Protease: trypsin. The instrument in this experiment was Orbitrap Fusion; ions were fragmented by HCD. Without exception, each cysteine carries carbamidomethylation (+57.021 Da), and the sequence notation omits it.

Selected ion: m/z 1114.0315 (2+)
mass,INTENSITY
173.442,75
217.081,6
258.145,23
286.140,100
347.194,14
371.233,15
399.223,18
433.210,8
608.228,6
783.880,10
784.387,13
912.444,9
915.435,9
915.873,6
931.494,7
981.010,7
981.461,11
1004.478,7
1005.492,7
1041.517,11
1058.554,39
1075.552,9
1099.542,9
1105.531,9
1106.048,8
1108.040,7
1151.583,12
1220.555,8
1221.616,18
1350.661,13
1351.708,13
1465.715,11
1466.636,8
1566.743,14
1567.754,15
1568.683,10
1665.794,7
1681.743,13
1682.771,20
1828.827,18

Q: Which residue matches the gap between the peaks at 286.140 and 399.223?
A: Gap of 113.083 observed, consistent with residue mass 113.084 for leucine or isoleucine (L/I).

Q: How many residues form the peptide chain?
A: Peptide length = 19 residues.

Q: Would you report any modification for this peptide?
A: No modifications to list.

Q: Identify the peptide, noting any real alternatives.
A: GDIIFDTDEYPNRKTDAEK [secure, 99%]

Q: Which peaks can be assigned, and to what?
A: y3 347.194 | y9 1058.554 | y10 1221.616 | y11 1350.661 | y12 1465.715 | y13 1566.743 | y13++ 783.880 | y14 1681.743 | y15 1828.827 | b3 286.140 | b4 399.223 | y9-NH3 1041.517 | a3 258.145 | parent-NH3++ 1105.531 | internal-DT 217.081 | y13++ isotope 784.387 | y13 isotope 1567.754

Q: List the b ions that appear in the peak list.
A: b3 and b4.

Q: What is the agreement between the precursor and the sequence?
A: The calculated value is m/z 1114.0293, and the resulting error is +2.0 ppm.

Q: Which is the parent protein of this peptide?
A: Acetyl-CoA C-acetyltransferase (atoB, D5RE94), residues 210 to 228.

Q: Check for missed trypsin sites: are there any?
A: 2 altogether: after R13 and K14.